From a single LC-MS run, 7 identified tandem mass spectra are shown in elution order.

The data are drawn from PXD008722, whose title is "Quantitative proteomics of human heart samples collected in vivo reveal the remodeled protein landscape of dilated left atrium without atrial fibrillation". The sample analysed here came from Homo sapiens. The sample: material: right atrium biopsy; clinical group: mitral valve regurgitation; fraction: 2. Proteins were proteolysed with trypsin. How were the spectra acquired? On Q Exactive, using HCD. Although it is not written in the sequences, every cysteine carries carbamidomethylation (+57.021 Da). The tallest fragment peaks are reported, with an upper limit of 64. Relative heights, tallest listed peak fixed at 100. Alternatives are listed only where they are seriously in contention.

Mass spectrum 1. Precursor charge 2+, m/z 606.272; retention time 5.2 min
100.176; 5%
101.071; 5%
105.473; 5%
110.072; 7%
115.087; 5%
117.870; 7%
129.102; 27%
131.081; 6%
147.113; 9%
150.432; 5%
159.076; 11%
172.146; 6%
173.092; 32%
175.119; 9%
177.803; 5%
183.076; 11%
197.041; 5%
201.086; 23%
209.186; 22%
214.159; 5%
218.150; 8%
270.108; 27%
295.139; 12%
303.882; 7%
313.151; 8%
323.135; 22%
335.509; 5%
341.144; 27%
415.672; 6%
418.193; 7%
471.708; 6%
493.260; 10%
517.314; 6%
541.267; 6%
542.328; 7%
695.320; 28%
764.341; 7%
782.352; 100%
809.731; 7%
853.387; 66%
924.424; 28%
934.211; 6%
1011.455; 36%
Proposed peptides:
#1 EASAASSDTSSAK [0.99]
Peak assignments:
100.176; 5% "unassigned"
101.071; 5% "unassigned"
105.473; 5% "unassigned"
110.072; 7% "unassigned"
115.087; 5% "unassigned"
117.870; 7% "unassigned"
129.102; 27% "y1-H2O"
131.081; 6% "AS-CO internal"
147.113; 9% "y1"
150.432; 5% "unassigned"
159.076; 11% "AS internal"
172.146; 6% "unassigned"
173.092; 32% "a2"
175.119; 9% "unassigned"
177.803; 5% "unassigned"
183.076; 11% "b2-H2O"
197.041; 5% "unassigned"
201.086; 23% "b2"
209.186; 22% "unassigned"
214.159; 5% "unassigned"
218.150; 8% "y2"
270.108; 27% "b3-H2O"
295.139; 12% "unassigned"
303.882; 7% "unassigned"
313.151; 8% "unassigned"
323.135; 22% "unassigned"
335.509; 5% "unassigned"
341.144; 27% "b4-H2O"
415.672; 6% "unassigned"
418.193; 7% "y9-H2O++"
471.708; 6% "unassigned"
493.260; 10% "y5"
517.314; 6% "unassigned"
541.267; 6% "unassigned"
542.328; 7% "unassigned"
695.320; 28% "y7"
764.341; 7% "y8-H2O"
782.352; 100% "y8"
809.731; 7% "unassigned"
853.387; 66% "y9"
924.424; 28% "y10"
934.211; 6% "unassigned"
1011.455; 36% "y11"

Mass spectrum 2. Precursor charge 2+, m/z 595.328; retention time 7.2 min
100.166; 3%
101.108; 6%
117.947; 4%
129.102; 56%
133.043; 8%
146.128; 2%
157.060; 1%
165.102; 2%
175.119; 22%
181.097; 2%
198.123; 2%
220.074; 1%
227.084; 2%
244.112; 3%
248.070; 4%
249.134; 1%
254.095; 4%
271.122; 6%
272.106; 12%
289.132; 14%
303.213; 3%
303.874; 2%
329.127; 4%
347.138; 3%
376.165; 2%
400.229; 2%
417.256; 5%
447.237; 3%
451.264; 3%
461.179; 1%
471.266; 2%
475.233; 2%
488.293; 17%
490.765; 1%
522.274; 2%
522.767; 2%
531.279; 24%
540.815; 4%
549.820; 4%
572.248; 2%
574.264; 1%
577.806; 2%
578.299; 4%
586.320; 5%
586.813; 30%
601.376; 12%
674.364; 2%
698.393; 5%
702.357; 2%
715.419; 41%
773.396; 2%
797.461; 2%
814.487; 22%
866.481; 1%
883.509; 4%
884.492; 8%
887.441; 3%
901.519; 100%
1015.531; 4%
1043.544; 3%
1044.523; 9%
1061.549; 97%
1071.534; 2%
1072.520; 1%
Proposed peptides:
#1 KCSVNLANKR [0.99]
Peak assignments:
100.166; 3% "unassigned"
101.108; 6% "a1"
117.947; 4% "unassigned"
129.102; 56% "unassigned"
133.043; 8% "immonium C(cam)"
146.128; 2% "unassigned"
157.060; 1% "unassigned"
165.102; 2% "unassigned"
175.119; 22% "y1"
181.097; 2% "unassigned"
198.123; 2% "unassigned"
220.074; 1% "CS-CO internal"
227.084; 2% "unassigned"
244.112; 3% "unassigned"
248.070; 4% "CS internal"
249.134; 1% "unassigned"
254.095; 4% "unassigned"
271.122; 6% "b2-H2O"
272.106; 12% "b2-NH3"
289.132; 14% "b2"
303.213; 3% "y2"
303.874; 2% "unassigned"
329.127; 4% "CSV-H2O internal"
347.138; 3% "CSV internal"
376.165; 2% "b3"
400.229; 2% "y3-NH3"
417.256; 5% "y3"
447.237; 3% "a4"
451.264; 3% "y8++"
461.179; 1% "CSVN internal"
471.266; 2% "y4-NH3"
475.233; 2% "b4"
488.293; 17% "y4"
490.765; 1% "unassigned"
522.274; 2% "y9-H2O++"
522.767; 2% "y9-NH3++"
531.279; 24% "y9++"
540.815; 4% "unassigned"
549.820; 4% "unassigned"
572.248; 2% "b5-NH3"
574.264; 1% "unassigned"
577.806; 2% "unassigned"
578.299; 4% "unassigned"
586.320; 5% "parent-H2O++"
586.813; 30% "parent-NH3++"
601.376; 12% "y5"
674.364; 2% "a6"
698.393; 5% "y6-NH3"
702.357; 2% "b6"
715.419; 41% "y6"
773.396; 2% "b7"
797.461; 2% "y7-NH3"
814.487; 22% "y7"
866.481; 1% "unassigned"
883.509; 4% "y8-H2O"
884.492; 8% "y8-NH3"
887.441; 3% "b8"
901.519; 100% "y8"
1015.531; 4% "b9"
1043.544; 3% "y9-H2O"
1044.523; 9% "y9-NH3"
1061.549; 97% "y9"
1071.534; 2% "unassigned"
1072.520; 1% "unassigned"

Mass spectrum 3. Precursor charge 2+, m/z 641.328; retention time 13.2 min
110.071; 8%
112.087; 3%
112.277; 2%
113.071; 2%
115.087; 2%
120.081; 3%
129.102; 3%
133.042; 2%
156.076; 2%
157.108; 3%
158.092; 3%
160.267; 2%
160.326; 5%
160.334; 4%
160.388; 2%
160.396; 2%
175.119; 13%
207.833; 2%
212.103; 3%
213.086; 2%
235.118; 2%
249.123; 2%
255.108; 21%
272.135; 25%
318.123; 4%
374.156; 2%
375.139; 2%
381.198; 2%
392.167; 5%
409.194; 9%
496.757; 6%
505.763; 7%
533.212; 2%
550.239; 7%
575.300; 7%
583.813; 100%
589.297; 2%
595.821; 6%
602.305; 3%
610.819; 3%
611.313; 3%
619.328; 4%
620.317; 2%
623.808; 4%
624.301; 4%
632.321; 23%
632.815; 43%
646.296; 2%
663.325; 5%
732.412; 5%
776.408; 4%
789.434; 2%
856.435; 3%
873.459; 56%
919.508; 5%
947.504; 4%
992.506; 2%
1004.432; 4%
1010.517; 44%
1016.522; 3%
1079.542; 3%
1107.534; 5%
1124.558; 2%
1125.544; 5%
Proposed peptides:
#1 DRHPLLGSACR [0.99]
Peak assignments:
110.071; 8% "immonium H"
112.087; 3% "immonium R-NH3"
112.277; 2% "unassigned"
113.071; 2% "unassigned"
115.087; 2% "unassigned"
120.081; 3% "unassigned"
129.102; 3% "unassigned"
133.042; 2% "immonium C(cam)"
156.076; 2% "unassigned"
157.108; 3% "y1-H2O"
158.092; 3% "y1-NH3"
160.267; 2% "unassigned"
160.326; 5% "unassigned"
160.334; 4% "unassigned"
160.388; 2% "unassigned"
160.396; 2% "unassigned"
175.119; 13% "y1"
207.833; 2% "unassigned"
212.103; 3% "unassigned"
213.086; 2% "unassigned"
235.118; 2% "HP internal"
249.123; 2% "unassigned"
255.108; 21% "b2-NH3"
272.135; 25% "b2"
318.123; 4% "y2-NH3"
374.156; 2% "unassigned"
375.139; 2% "unassigned"
381.198; 2% "a3"
392.167; 5% "b3-NH3"
409.194; 9% "b3"
496.757; 6% "y9-H2O++"
505.763; 7% "y9++"
533.212; 2% "y5-NH3"
550.239; 7% "y5"
575.300; 7% "y10-NH3++"
583.813; 100% "y10++"
589.297; 2% "unassigned"
595.821; 6% "unassigned"
602.305; 3% "b5-NH3"
610.819; 3% "unassigned"
611.313; 3% "unassigned"
619.328; 4% "b5"
620.317; 2% "unassigned"
623.808; 4% "unassigned"
624.301; 4% "unassigned"
632.321; 23% "parent-H2O++"
632.815; 43% "parent-NH3++"
646.296; 2% "y6-NH3"
663.325; 5% "y6"
732.412; 5% "b6"
776.408; 4% "y7"
789.434; 2% "b7"
856.435; 3% "y8-NH3"
873.459; 56% "y8"
919.508; 5% "a9"
947.504; 4% "b9"
992.506; 2% "y9-H2O"
1004.432; 4% "unassigned"
1010.517; 44% "y9"
1016.522; 3% "unassigned"
1079.542; 3% "a10"
1107.534; 5% "b10"
1124.558; 2% "unassigned"
1125.544; 5% "unassigned"

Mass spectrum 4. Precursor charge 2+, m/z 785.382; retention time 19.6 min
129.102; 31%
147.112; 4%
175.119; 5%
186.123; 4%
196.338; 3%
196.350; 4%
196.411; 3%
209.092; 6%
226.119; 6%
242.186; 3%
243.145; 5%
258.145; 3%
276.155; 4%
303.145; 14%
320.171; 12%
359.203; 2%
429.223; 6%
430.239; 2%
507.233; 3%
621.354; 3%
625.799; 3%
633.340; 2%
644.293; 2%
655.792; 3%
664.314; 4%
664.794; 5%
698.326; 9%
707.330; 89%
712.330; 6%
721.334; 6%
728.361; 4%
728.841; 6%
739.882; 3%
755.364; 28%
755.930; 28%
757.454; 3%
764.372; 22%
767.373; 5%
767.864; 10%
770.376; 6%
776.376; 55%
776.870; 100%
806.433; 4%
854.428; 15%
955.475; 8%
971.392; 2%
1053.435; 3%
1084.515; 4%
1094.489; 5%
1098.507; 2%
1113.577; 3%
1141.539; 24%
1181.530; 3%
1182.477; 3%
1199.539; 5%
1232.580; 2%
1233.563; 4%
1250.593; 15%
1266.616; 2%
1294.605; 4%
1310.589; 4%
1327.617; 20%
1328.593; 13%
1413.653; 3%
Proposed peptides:
#1 NKWGETPLHTACR [0.99]
Peak assignments:
129.102; 31% "unassigned"
147.112; 4% "unassigned"
175.119; 5% "y1"
186.123; 4% "unassigned"
196.338; 3% "unassigned"
196.350; 4% "unassigned"
196.411; 3% "unassigned"
209.092; 6% "unassigned"
226.119; 6% "b2-NH3"
242.186; 3% "unassigned"
243.145; 5% "b2"
258.145; 3% "unassigned"
276.155; 4% "unassigned"
303.145; 14% "unassigned"
320.171; 12% "unassigned"
359.203; 2% "unassigned"
429.223; 6% "b3"
430.239; 2% "unassigned"
507.233; 3% "y4"
621.354; 3% "unassigned"
625.799; 3% "unassigned"
633.340; 2% "unassigned"
644.293; 2% "y5"
655.792; 3% "unassigned"
664.314; 4% "y11++"
664.794; 5% "unassigned"
698.326; 9% "b12++"
707.330; 89% "unassigned"
712.330; 6% "unassigned"
721.334; 6% "unassigned"
728.361; 4% "y12++"
728.841; 6% "unassigned"
739.882; 3% "unassigned"
755.364; 28% "unassigned"
755.930; 28% "unassigned"
757.454; 3% "unassigned"
764.372; 22% "unassigned"
767.373; 5% "unassigned"
767.864; 10% "unassigned"
770.376; 6% "unassigned"
776.376; 55% "parent-H2O++"
776.870; 100% "parent-NH3++"
806.433; 4% "unassigned"
854.428; 15% "y7"
955.475; 8% "y8"
971.392; 2% "unassigned"
1053.435; 3% "unassigned"
1084.515; 4% "y9"
1094.489; 5% "unassigned"
1098.507; 2% "unassigned"
1113.577; 3% "unassigned"
1141.539; 24% "y10"
1181.530; 3% "unassigned"
1182.477; 3% "unassigned"
1199.539; 5% "unassigned"
1232.580; 2% "unassigned"
1233.563; 4% "unassigned"
1250.593; 15% "unassigned"
1266.616; 2% "unassigned"
1294.605; 4% "unassigned"
1310.589; 4% "y11-NH3"
1327.617; 20% "y11"
1328.593; 13% "unassigned"
1413.653; 3% "unassigned"

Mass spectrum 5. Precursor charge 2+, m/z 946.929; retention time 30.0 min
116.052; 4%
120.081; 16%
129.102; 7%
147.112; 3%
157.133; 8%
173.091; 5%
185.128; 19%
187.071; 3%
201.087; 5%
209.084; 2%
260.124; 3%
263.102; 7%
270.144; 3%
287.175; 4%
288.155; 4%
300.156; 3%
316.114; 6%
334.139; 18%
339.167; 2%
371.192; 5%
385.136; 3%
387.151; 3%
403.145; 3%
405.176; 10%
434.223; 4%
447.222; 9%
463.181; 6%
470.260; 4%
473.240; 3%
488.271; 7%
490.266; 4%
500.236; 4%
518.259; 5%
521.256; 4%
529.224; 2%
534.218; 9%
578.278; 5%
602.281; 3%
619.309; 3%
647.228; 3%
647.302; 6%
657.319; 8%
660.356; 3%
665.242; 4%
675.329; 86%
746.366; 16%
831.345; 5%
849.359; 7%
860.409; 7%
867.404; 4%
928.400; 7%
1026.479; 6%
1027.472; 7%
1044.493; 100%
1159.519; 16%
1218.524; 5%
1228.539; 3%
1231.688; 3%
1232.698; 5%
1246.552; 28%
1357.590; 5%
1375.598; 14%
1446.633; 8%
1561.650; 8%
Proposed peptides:
#1 IAFDAESDPSNAPGSGTEK [0.99]
Peak assignments:
116.052; 4% "unassigned"
120.081; 16% "immonium F"
129.102; 7% "y1-H2O"
147.112; 3% "y1"
157.133; 8% "a2"
173.091; 5% "AE-CO internal"
185.128; 19% "b2"
187.071; 3% "DA internal"
201.087; 5% "AE internal"
209.084; 2% "unassigned"
260.124; 3% "unassigned"
263.102; 7% "FD internal"
270.144; 3% "unassigned"
287.175; 4% "unassigned"
288.155; 4% "unassigned"
300.156; 3% "unassigned"
316.114; 6% "DAE internal"
334.139; 18% "AFD internal"
339.167; 2% "unassigned"
371.192; 5% "unassigned"
385.136; 3% "unassigned"
387.151; 3% "SDPS internal"
403.145; 3% "DAES internal"
405.176; 10% "AFDA internal"
434.223; 4% "y4"
447.222; 9% "b4"
463.181; 6% "FDAE internal"
470.260; 4% "unassigned"
473.240; 3% "unassigned"
488.271; 7% "unassigned"
490.266; 4% "a5"
500.236; 4% "unassigned"
518.259; 5% "b5"
521.256; 4% "y5"
529.224; 2% "PGSGTE internal"
534.218; 9% "unassigned"
578.278; 5% "y6"
602.281; 3% "unassigned"
619.309; 3% "a6"
647.228; 3% "unassigned"
647.302; 6% "b6"
657.319; 8% "y7-H2O"
660.356; 3% "unassigned"
665.242; 4% "unassigned"
675.329; 86% "y7"
746.366; 16% "y8"
831.345; 5% "b8-H2O"
849.359; 7% "b8"
860.409; 7% "y9"
867.404; 4% "unassigned"
928.400; 7% "b9-H2O"
1026.479; 6% "y11-H2O"
1027.472; 7% "y11-NH3"
1044.493; 100% "y11"
1159.519; 16% "y12"
1218.524; 5% "b12"
1228.539; 3% "y13-H2O"
1231.688; 3% "unassigned"
1232.698; 5% "unassigned"
1246.552; 28% "y13"
1357.590; 5% "y14-H2O"
1375.598; 14% "y14"
1446.633; 8% "y15"
1561.650; 8% "y16"

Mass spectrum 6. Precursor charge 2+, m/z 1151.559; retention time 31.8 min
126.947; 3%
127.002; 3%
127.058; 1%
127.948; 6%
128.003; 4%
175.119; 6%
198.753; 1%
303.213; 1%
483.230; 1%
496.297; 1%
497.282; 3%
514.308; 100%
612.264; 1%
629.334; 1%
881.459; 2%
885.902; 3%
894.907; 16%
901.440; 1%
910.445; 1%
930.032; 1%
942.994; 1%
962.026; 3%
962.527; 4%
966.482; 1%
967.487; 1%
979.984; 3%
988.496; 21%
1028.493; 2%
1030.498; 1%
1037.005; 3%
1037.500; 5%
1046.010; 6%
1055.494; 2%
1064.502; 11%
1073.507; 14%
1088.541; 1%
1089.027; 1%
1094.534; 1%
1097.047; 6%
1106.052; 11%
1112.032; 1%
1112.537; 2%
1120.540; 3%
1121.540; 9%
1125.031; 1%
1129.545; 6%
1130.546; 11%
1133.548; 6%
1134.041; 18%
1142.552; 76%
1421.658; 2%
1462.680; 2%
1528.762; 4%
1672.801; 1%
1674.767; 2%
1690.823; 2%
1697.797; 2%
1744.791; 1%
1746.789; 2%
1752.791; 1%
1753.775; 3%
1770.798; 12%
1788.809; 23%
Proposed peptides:
#1 NPDRELRPWCFTTDPNKR [0.99]
Peak assignments:
126.947; 3% "unassigned"
127.002; 3% "unassigned"
127.058; 1% "unassigned"
127.948; 6% "unassigned"
128.003; 4% "unassigned"
175.119; 6% "y1"
198.753; 1% "unassigned"
303.213; 1% "y2"
483.230; 1% "b4"
496.297; 1% "y4-H2O"
497.282; 3% "y4-NH3"
514.308; 100% "y4"
612.264; 1% "unassigned"
629.334; 1% "y5"
881.459; 2% "b7"
885.902; 3% "b14-H2O++"
894.907; 16% "b14++"
901.440; 1% "y14-H2O++"
910.445; 1% "y14++"
930.032; 1% "unassigned"
942.994; 1% "unassigned"
962.026; 3% "unassigned"
962.527; 4% "unassigned"
966.482; 1% "unassigned"
967.487; 1% "unassigned"
979.984; 3% "y15-NH3++"
988.496; 21% "y15++"
1028.493; 2% "unassigned"
1030.498; 1% "unassigned"
1037.005; 3% "y16-H2O++"
1037.500; 5% "y16-NH3++"
1046.010; 6% "y16++"
1055.494; 2% "b17-H2O++"
1064.502; 11% "b17++"
1073.507; 14% "unassigned"
1088.541; 1% "unassigned"
1089.027; 1% "unassigned"
1094.534; 1% "y17++"
1097.047; 6% "unassigned"
1106.052; 11% "unassigned"
1112.032; 1% "unassigned"
1112.537; 2% "unassigned"
1120.540; 3% "unassigned"
1121.540; 9% "unassigned"
1125.031; 1% "unassigned"
1129.545; 6% "unassigned"
1130.546; 11% "unassigned"
1133.548; 6% "unassigned"
1134.041; 18% "unassigned"
1142.552; 76% "parent-H2O++"
1421.658; 2% "y11"
1462.680; 2% "unassigned"
1528.762; 4% "unassigned"
1672.801; 1% "unassigned"
1674.767; 2% "unassigned"
1690.823; 2% "unassigned"
1697.797; 2% "unassigned"
1744.791; 1% "unassigned"
1746.789; 2% "unassigned"
1752.791; 1% "unassigned"
1753.775; 3% "unassigned"
1770.798; 12% "b14-H2O"
1788.809; 23% "b14"

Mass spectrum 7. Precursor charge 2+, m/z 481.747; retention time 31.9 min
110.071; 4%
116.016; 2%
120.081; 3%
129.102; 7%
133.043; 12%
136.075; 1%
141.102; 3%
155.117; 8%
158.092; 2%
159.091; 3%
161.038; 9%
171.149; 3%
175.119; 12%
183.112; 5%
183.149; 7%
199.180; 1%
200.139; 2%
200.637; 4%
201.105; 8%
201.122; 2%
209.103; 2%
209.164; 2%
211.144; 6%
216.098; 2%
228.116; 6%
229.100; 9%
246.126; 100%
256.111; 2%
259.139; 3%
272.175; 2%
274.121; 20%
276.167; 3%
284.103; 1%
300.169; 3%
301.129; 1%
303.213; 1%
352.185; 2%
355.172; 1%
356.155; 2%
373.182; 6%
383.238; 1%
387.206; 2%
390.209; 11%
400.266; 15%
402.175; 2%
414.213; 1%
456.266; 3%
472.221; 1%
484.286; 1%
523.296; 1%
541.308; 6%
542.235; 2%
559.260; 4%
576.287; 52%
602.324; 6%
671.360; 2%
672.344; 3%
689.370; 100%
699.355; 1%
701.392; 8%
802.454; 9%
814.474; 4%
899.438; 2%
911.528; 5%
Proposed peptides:
#1 CIIWNTR [0.99]
Peak assignments:
110.071; 4% "unassigned"
116.016; 2% "unassigned"
120.081; 3% "unassigned"
129.102; 7% "unassigned"
133.043; 12% "a1"
136.075; 1% "unassigned"
141.102; 3% "unassigned"
155.117; 8% "unassigned"
158.092; 2% "y1-NH3"
159.091; 3% "immonium W"
161.038; 9% "unassigned"
171.149; 3% "unassigned"
175.119; 12% "y1"
183.112; 5% "unassigned"
183.149; 7% "unassigned"
199.180; 1% "unassigned"
200.139; 2% "unassigned"
200.637; 4% "unassigned"
201.105; 8% "unassigned"
201.122; 2% "unassigned"
209.103; 2% "unassigned"
209.164; 2% "unassigned"
211.144; 6% "unassigned"
216.098; 2% "NT internal"
228.116; 6% "unassigned"
229.100; 9% "unassigned"
246.126; 100% "a2"
256.111; 2% "b2-H2O"
259.139; 3% "y2-NH3"
272.175; 2% "IW-CO internal"
274.121; 20% "b2"
276.167; 3% "y2"
284.103; 1% "unassigned"
300.169; 3% "IW internal"
301.129; 1% "WN internal"
303.213; 1% "unassigned"
352.185; 2% "unassigned"
355.172; 1% "unassigned"
356.155; 2% "unassigned"
373.182; 6% "y3-NH3"
383.238; 1% "unassigned"
387.206; 2% "b3"
390.209; 11% "y3"
400.266; 15% "unassigned"
402.175; 2% "WNT internal"
414.213; 1% "IWN internal"
456.266; 3% "unassigned"
472.221; 1% "unassigned"
484.286; 1% "unassigned"
523.296; 1% "unassigned"
541.308; 6% "unassigned"
542.235; 2% "unassigned"
559.260; 4% "y4-NH3"
576.287; 52% "y4"
602.324; 6% "unassigned"
671.360; 2% "y5-H2O"
672.344; 3% "y5-NH3"
689.370; 100% "y5"
699.355; 1% "unassigned"
701.392; 8% "unassigned"
802.454; 9% "y6"
814.474; 4% "unassigned"
899.438; 2% "unassigned"
911.528; 5% "unassigned"